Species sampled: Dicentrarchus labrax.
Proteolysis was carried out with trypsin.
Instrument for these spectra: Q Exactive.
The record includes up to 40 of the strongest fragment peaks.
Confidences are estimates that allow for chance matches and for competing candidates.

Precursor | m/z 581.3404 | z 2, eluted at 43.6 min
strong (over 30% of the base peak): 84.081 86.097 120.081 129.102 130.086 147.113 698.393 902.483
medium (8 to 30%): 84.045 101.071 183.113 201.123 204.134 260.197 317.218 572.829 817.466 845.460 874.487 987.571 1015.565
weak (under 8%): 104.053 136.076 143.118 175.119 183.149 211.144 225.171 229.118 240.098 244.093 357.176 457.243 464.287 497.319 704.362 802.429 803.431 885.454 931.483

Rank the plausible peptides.
RIINSGGFGLK (prob. 99%)

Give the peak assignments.
Imm-K-NH3 = 84.081, Imm-L/I = 86.097, Imm-F = 120.081, y1-H2O = 129.102, y1-NH3 = 130.086, y1 = 147.113, y2 = 260.197, y3 = 317.218, y4 = 464.287, b4 = 497.319, precursor-NH3^2 = 572.829, b7 = 698.393, a8 = 817.466, b8 = 845.460, a9 = 874.487, b9-NH3 = 885.454, b9 = 902.483, a10 = 987.571, b10 = 1015.565

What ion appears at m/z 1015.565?
The ion b10 accounts for m/z 1015.565: the first 10 residues (RIINSGGFGL), charge 1+.

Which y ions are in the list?
y1, y2, y3 and y4.

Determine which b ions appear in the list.
b4, b7, b8, b9 and b10.